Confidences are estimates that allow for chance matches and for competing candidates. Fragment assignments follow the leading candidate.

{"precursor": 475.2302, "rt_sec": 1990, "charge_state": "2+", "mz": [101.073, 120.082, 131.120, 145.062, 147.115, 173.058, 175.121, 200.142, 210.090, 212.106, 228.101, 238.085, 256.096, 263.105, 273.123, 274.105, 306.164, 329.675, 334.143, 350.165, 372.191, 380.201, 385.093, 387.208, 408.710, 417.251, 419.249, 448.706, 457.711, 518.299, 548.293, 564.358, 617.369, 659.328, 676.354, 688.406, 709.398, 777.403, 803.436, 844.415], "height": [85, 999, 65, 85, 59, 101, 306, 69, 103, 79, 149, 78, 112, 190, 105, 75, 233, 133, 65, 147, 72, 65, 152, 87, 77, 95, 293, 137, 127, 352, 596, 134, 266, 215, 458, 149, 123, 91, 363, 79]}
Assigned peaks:
m/z 101.073: imm. Q
m/z 145.062: a2
m/z 173.058: b2
m/z 175.121: y1
m/z 256.096: b3-H2O
m/z 274.105: b3
m/z 306.164: y2
m/z 329.675: y5-H2O++
m/z 380.201: y6-H2O++
m/z 408.710: y7-H2O++
m/z 419.249: y3
m/z 548.293: y4
m/z 659.328: y5-NH3
m/z 676.354: y5
m/z 777.403: y6
Putative IDs:
1. DGTQELMR, 99%
Mods: none | Mass error: +13.0 ppm | Cleavages seen: 6 of 7 | Protein's organism: Leuconostoc gelidum | Precursor neutral mass: 948.446 Da | Residues the ladder does not order: D1-G2
Probable co-eluting peptide: FNAVTGNVK [z=2] - y1 147.115, y4 417.251, y5 518.299, y6 617.369, y7 688.406

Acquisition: Conditions of this sample: material: bacterial cells; medium: meat simulation medium; time: exponential growth phase. Proteins were proteolysed with trypsin. Fragmentation by HCD; spectra measured on Q Exactive HF-X.